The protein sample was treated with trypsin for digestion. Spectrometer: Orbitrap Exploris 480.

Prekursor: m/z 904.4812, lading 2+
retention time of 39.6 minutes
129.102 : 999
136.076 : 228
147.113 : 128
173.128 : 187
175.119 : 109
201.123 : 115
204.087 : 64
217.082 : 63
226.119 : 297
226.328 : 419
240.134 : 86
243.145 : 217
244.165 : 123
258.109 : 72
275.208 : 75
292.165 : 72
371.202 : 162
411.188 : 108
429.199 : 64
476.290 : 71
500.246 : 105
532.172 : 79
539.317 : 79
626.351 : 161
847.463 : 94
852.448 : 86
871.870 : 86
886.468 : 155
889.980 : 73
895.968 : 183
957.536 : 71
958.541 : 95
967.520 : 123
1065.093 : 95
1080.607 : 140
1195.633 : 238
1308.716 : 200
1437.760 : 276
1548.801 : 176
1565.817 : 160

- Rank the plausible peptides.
  NKQELDINNISTYKK (confidence 0.99)

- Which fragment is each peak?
  129.102 -> y1-18; 136.076 -> immonium Y; 147.113 -> y1; 173.128 -> internal-IS-28; 201.123 -> internal-IS; 226.119 -> b2-17; 243.145 -> b2; 258.109 -> internal-QE; 275.208 -> y2; 292.165 -> internal-YK; 371.202 -> b3; 500.246 -> b4; 539.317 -> y4; 626.351 -> y5; 847.463 -> y14(2+); 895.968 -> prec-17(2+); 967.520 -> y8; 1080.607 -> y9; 1195.633 -> y10; 1308.716 -> y11; 1437.760 -> y12; 1548.801 -> y13-17; 1565.817 -> y13

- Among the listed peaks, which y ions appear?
  y1, y2, y4, y5, y8, y9, y10, y11, y12, y13 and y14.

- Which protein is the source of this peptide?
  Calbindin (Calb1, P07171), residues 222 to 236.